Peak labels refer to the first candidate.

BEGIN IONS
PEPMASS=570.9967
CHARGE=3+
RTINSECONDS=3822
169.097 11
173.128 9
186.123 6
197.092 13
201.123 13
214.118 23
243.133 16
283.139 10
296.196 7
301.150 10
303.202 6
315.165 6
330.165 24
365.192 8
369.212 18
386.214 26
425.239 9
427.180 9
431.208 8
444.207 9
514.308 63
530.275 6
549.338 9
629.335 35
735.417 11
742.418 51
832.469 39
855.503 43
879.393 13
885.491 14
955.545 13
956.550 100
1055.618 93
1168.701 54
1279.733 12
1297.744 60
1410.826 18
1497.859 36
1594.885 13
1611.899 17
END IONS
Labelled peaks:
386.214 y3 +PNR
514.308 y4 +K
629.335 y5 +D
742.418 y6 +L
855.503 y7 +L
956.550 y8 +T
1055.618 y9 +V
1168.701 y10 +I
1297.744 y11 +E
1410.826 y12 +L
1497.859 y13 +S
1611.899 y14 +N
214.118 b2 +VN
301.150 b3 +S
1279.733 y11-H2O
1594.885 y14-NH3
197.092 b2-NH3
283.139 b3-H2O
186.123 a2
173.128 int(SL-CO)
201.123 int(SL)
243.133 int(LE)
315.165 int(NSL)
330.165 int(SLE)
444.207 int(NSLE)
Putative peptide: VNSLEIVTLLDKPNR
P(correct): 0.99
Mods: none
Precursor mass error: +0.4 ppm
Share of listed intensity explained: 81%
From protein: Hypoxanthine-guanine phosphoribosyltransferase (hpt, P65827)
Position in protein: 119-133
Precursor neutral mass: 1709.968 Da
Looks chimeric with: HGLGIGGDGDPWFVVGK (3+, m/z 570.96): y3 303.202, b4 365.192, y5 549.338, y6 735.417, y7 832.469, b10 879.393

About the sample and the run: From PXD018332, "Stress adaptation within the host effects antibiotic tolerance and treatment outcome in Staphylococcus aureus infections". Biological source: Staphylococcus aureus. Conditions of this sample: extract: insoluble protein fraction, trypsin digest. The sample was digested using trypsin. The instrument in this experiment was Q Exactive.